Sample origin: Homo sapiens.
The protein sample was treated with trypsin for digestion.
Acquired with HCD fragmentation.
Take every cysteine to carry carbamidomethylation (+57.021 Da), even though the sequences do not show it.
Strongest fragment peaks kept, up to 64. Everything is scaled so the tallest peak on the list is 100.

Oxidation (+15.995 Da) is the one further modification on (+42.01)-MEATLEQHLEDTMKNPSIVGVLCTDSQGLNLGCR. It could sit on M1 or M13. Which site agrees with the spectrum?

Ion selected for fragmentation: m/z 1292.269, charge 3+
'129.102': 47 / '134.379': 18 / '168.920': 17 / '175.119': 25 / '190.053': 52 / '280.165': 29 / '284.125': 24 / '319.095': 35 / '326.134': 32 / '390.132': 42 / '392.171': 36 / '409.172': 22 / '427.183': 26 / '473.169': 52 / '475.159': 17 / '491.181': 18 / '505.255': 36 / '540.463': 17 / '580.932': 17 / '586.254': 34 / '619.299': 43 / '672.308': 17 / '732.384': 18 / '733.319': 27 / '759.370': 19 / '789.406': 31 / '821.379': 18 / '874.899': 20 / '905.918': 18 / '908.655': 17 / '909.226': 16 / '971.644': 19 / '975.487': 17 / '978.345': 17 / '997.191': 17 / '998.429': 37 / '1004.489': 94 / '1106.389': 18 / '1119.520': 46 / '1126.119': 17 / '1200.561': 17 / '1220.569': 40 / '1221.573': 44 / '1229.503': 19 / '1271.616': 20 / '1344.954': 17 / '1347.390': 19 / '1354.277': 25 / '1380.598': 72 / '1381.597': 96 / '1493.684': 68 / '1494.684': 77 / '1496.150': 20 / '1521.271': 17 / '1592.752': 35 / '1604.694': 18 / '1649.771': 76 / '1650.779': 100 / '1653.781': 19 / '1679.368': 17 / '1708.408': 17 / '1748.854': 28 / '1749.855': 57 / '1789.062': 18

When tested against b1 at 190.053, b2 at 319.095 and b3 at 390.132, the placement at M1 holds and the placement at M13 does not. The modification resides on M1; written in full, (+42.01)-M(+15.99)EATLEQHLEDTMKNPSIVGVLCTDSQGLNLGCR.

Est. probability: 99%
Marked peaks:
- 1650.779: y15 isotope
- 1381.597: y12 isotope
- 1004.489: y9
- 1494.684: y13 isotope
- 1649.771: y15
- 1380.598: y12
- 1493.684: y13
- 1749.855: y16 isotope
- 473.169: b4-H2O
- 190.053: b1
- 1119.520: y10
- 1221.573: y11 isotope
- 619.299: y5
- 390.132: b3
- 1220.569: y11
- 998.429: b8
- 392.171: y3
- 505.255: y4
- 1592.752: y14
- 319.095: b2
- 586.254: b5-H2O
- 326.134: b3-CH4SO
- 789.406: y7
- 1748.854: y16
- 427.183: b4-CH4SO
- 175.119: y1
- 491.181: b4
- 732.384: y6